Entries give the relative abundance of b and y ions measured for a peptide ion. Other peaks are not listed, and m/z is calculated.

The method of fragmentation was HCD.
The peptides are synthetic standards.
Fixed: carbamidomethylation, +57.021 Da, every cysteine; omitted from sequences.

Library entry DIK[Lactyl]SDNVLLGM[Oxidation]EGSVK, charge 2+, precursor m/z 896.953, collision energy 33
147.11 -> 21 y1
229.12 -> 14 b2
246.18 -> 8 y2
333.21 -> 6 y3
390.23 -> 26 y4
429.23 -> 59 b3
519.28 -> 16 y5
666.31 -> 6 y6
723.33 -> 100 y7
745.34 -> 6 b6
836.42 -> 65 y8
844.40 -> 29 b7
949.50 -> 77 y9
957.49 -> 6 b8
1048.57 -> 16 y10
1162.61 -> 18 y11
1277.64 -> 24 y12
1364.67 -> 47 y13
1564.79 -> 9 y14

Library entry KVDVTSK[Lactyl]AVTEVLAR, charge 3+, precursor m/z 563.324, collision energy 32
175.12 -> 26 y1
228.17 -> 2 b2
229.66 -> 1 y4(2+)
246.16 -> 17 y2
294.18 -> 3 y5(2+)
344.70 -> 3 y6(2+)
359.24 -> 15 y3
415.73 -> 3 b7(2+)
442.27 -> 8 b4
451.25 -> 9 b8(2+)
458.31 -> 29 y4
500.79 -> 1 b9(2+)
529.81 -> 2 y9(2+)
543.31 -> 6 b5
551.31 -> 12 b10(2+)
587.35 -> 40 y5
615.83 -> 1 b11(2+)
623.85 -> 2 y11(2+)
665.37 -> 1 b12(2+)
673.39 -> 1 y12(2+)
688.40 -> 100 y6
730.90 -> 1 y13(2+)
757.43 -> 1 b14(2+)
787.47 -> 31 y7
830.46 -> 16 b7
858.50 -> 19 y8
901.50 -> 29 b8
1000.57 -> 6 b9
1058.62 -> 1 y9
1145.65 -> 1 y10
1230.66 -> 1 b11
1246.70 -> 1 y11
1329.73 -> 1 b12

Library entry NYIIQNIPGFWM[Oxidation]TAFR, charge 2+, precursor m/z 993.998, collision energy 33
175.12 -> 16 y1
278.11 -> 82 b2
322.19 -> 5 y2
391.20 -> 100 b3
393.22 -> 6 y3
494.27 -> 6 y4
504.28 -> 8 b4
564.77 -> 5 y9(2+)
632.34 -> 4 b5
746.38 -> 5 b6
827.39 -> 6 y6
859.47 -> 4 b7
1128.53 -> 66 y9
1241.61 -> 5 y10
1355.66 -> 8 y11
1483.72 -> 6 y12
1596.80 -> 3 y13

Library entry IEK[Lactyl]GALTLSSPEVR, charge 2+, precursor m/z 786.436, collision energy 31
175.12 -> 28 y1
243.13 -> 21 b2
274.19 -> 32 y2
403.23 -> 2 y3
443.25 -> 44 b3
500.28 -> 38 y4
501.28 -> 7 y9(2+)
565.31 -> 4 y11(2+)
571.31 -> 22 b5
585.32 -> 2 b11(2+)
587.31 -> 28 y5
665.37 -> 4 y12(2+)
674.35 -> 74 y6
684.39 -> 5 b6
785.44 -> 6 b7
787.43 -> 81 y7
888.48 -> 100 y8
898.52 -> 1 b8
985.56 -> 2 b9
1001.56 -> 55 y9
1072.59 -> 24 b10
1072.60 -> 24 y10
1129.62 -> 90 y11
1298.68 -> 1 b12
1329.74 -> 21 y12
1458.78 -> 1 y13

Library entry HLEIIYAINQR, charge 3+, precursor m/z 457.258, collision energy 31
175.12 -> 68 y1
247.14 -> 6 b4(2+)
251.15 -> 44 b2
265.66 -> 6 y4(2+)
303.18 -> 16 y2
303.68 -> 2 b5(2+)
380.19 -> 46 b3
382.71 -> 5 y6(2+)
417.22 -> 88 y3
420.73 -> 1 b7(2+)
439.25 -> 15 y7(2+)
493.28 -> 100 b4
530.30 -> 85 y4
601.34 -> 91 y5
606.36 -> 81 b5
764.40 -> 63 y6
769.42 -> 42 b6
840.46 -> 15 b7

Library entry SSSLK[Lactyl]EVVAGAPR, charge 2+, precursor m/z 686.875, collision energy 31
175.07 -> 12 b2
175.12 -> 54 y1
262.10 -> 9 b3
272.17 -> 54 y2
343.21 -> 22 y3
400.23 -> 39 y4
402.21 -> 5 b7(2+)
471.27 -> 68 y5
499.79 -> 3 y9(2+)
570.34 -> 79 y6
575.30 -> 12 b5
643.36 -> 9 y12(2+)
669.40 -> 100 y7
704.35 -> 11 b6
798.45 -> 84 y8
803.41 -> 8 b7
973.52 -> 3 b9
998.56 -> 43 y9
1111.65 -> 3 y10

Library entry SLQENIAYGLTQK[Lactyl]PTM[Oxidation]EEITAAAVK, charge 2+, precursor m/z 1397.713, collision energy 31
147.11 -> 10 y1
201.12 -> 18 b2
246.18 -> 8 y2
317.22 -> 29 y3
388.26 -> 19 y4
458.22 -> 11 b4
459.29 -> 16 y5
560.34 -> 45 y6
572.27 -> 24 b5
638.83 -> 8 y12(2+)
673.42 -> 8 y7
685.35 -> 33 b6
756.39 -> 52 b7
802.47 -> 9 y8
802.91 -> 10 y14(2+)
919.45 -> 11 b8
932.46 -> 10 b16(2+)
938.49 -> 27 y17(2+)
976.47 -> 5 b9
1089.56 -> 6 b10
1276.65 -> 100 y12
1318.66 -> 4 b12
1476.76 -> 47 y13
1604.82 -> 18 y14
1705.87 -> 15 y15
1875.97 -> 9 y17

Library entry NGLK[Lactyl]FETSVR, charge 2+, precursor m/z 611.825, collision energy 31
172.07 -> 43 b2
175.12 -> 30 y1
274.19 -> 9 y2
285.16 -> 34 b3
361.22 -> 7 y3
381.20 -> 6 b6(2+)
462.27 -> 22 y4
469.75 -> 9 y7(2+)
485.27 -> 5 b4
526.29 -> 1 y8(2+)
591.31 -> 34 y5
632.34 -> 5 b5
738.38 -> 72 y6
761.38 -> 100 b6
938.49 -> 63 y7
1051.58 -> 3 y8
1108.60 -> 1 y9

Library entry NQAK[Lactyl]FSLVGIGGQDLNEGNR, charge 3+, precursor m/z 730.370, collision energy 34
175.12 -> 9 y1
243.11 -> 27 b2
289.16 -> 2 y2
314.15 -> 14 b3
331.17 -> 6 b5(2+)
346.18 -> 23 y3
374.68 -> 1 b6(2+)
431.23 -> 2 b7(2+)
475.23 -> 14 y4
480.76 -> 2 b8(2+)
501.73 -> 1 y9(2+)
514.26 -> 17 b4
586.79 -> 1 y11(2+)
589.27 -> 30 y5
661.33 -> 8 b5
702.35 -> 34 y6
748.36 -> 13 b6
817.38 -> 38 y7
861.45 -> 12 b7
945.44 -> 11 y8
960.51 -> 2 b8
1002.46 -> 30 y9
1017.54 -> 9 b9
1059.48 -> 100 y10
1172.57 -> 6 y11
1229.59 -> 29 y12
1328.66 -> 3 y13

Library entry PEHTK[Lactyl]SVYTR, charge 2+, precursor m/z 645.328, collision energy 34
175.12 -> 55 y1
227.10 -> 19 b2
364.16 -> 15 b3
439.23 -> 18 y3
532.28 -> 79 y8(2+)
538.30 -> 13 y4
625.33 -> 52 y5
825.45 -> 68 y6
926.49 -> 100 y7
1063.55 -> 44 y8
1192.60 -> 15 y9